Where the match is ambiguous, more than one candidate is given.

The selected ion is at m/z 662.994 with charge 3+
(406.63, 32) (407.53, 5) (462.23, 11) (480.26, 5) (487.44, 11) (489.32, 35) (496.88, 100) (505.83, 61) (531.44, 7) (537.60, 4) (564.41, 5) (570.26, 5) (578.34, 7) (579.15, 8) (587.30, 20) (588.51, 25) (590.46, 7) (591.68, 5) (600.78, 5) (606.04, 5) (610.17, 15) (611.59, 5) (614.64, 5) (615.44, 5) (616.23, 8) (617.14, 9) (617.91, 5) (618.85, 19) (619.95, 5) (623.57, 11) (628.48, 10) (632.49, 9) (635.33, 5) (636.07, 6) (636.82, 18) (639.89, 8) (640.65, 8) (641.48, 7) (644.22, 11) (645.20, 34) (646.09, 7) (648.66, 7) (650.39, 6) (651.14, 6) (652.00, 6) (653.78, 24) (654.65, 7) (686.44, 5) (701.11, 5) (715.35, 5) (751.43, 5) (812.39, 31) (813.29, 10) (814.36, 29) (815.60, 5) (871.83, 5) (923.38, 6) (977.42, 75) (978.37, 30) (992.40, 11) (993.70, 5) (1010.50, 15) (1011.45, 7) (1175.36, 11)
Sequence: DRPC[+71.0371]SAIYPTPVEPSQR, 65%; alternatively none of these, 35%
Fragment ions: y9-H2O²⁺ 496.88, b8 977.42, y9²⁺ 505.83, b8²⁺ 489.32, y7²⁺ 406.63, y7 812.39, b8 isotope 978.37, b7 814.36, b10²⁺ 588.51, y10²⁺ 587.30, b11²⁺ 636.82, y9 1010.50, y11²⁺ 644.22, y7 isotope 813.29, y5 616.23, y9 isotope 1011.45, b12²⁺ 686.44, y6 715.35

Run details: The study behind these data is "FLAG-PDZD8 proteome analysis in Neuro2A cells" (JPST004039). Derived from Mus musculus. The proteins underwent trypsin digestion. Instrument used: LTQ Orbitrap. Fragment tolerance: 0.5 m/z.